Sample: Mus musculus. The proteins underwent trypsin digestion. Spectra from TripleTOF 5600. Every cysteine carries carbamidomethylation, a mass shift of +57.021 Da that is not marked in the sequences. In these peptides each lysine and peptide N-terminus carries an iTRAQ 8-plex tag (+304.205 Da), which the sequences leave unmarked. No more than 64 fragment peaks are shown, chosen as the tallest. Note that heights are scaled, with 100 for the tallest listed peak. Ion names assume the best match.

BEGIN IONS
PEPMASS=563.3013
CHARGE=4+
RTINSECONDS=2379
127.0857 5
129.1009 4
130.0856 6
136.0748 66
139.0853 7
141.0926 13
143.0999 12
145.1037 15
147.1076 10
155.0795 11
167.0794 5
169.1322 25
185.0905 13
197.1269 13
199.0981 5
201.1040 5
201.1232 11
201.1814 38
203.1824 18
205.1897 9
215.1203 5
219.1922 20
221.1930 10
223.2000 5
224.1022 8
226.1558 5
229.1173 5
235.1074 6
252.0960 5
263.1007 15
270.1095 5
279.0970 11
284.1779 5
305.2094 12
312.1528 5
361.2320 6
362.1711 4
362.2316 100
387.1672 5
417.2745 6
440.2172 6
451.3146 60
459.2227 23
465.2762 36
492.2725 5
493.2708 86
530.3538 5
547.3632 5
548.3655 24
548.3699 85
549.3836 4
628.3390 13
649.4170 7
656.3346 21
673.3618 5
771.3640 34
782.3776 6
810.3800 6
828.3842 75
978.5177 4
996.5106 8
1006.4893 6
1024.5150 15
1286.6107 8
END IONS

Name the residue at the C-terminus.
Lysine, i.e. K.

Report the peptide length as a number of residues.
The peptide is 15 residues long.

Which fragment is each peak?
451.3146 [y(1)] | 548.3699 [y(2)] | 649.4170 [y(3)] | 362.2316 [b(1)] | 493.2708 [b(2)] | 656.3346 [b(3)] | 771.3640 [b(4)] | 828.3842 [b(5)] | 1024.5150 [b(7)] | 1286.6107 [b(9)] | 810.3800 [b(5)-H2O] | 1006.4893 [b(7)-H2O] | 465.2762 [a(2)] | 628.3390 [a(3)] | 996.5106 [a(7)] | 127.0857 [internal-GP-CO] | 155.0795 [internal-GP] | 169.1322 [internal-PV-CO] | 197.1269 [internal-PV] | 201.1232 [internal-DL-CO] | 229.1173 [internal-DL] | 235.1074 [internal-FD-CO] | 263.1007 [internal-FD] | 270.1095 [internal-DGP] | 279.0970 [internal-YD] | 362.1711 [internal-VFD] | 459.2227 [internal-PVFD] | 136.0748 [imm(Y)] | 305.2094 [tag ion]

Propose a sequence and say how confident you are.
1. GMYDGPVFDLTTTPK, high

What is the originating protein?
Dihydropyrimidinase-related protein 3 (Dpysl3, Q62188), residues 497 to 511.